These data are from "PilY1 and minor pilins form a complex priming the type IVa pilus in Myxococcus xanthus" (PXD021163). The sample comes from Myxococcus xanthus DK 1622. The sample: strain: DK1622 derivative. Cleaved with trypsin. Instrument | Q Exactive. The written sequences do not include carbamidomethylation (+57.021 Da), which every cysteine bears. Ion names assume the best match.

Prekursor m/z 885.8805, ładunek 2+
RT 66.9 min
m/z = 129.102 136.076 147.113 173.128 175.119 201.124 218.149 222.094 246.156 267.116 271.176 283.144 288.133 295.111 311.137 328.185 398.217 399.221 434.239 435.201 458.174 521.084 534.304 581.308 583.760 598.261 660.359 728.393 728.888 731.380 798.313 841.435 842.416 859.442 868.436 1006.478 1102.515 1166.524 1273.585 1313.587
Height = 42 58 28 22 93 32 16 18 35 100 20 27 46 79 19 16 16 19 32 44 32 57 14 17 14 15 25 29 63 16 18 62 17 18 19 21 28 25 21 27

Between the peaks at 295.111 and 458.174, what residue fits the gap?
The observed gap, 163.063, agrees with the residue mass of tyrosine (Y), 163.063.

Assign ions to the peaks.
147.113 y1 +K, 218.149 y2 +A, 660.359 y6, 731.380 y7 +A, 859.442 y8 +Q, 1006.478 y9 +M(ox), 1166.524 y10 +C, 583.760 y10++, 1313.587 y11 +F, 295.111 b2 +MY, 458.174 b3 +Y, 129.102 y1-H2O, 201.124 y2-NH3, 841.435 y8-H2O, 842.416 y8-NH3, 1102.515 y10-CH4SO, 267.116 a2, 283.144 int YF-CO, 311.137 int YF, 136.076 Imm-Y

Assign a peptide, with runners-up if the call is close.
MYYFCM(ox)QAAEELAK (99%)

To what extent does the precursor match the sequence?
m/z (calc) = 885.8804; error = +0.1 ppm.

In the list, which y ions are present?
y1, y2, y6, y7, y8, y9, y10 and y11.

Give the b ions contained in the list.
b2 and b3.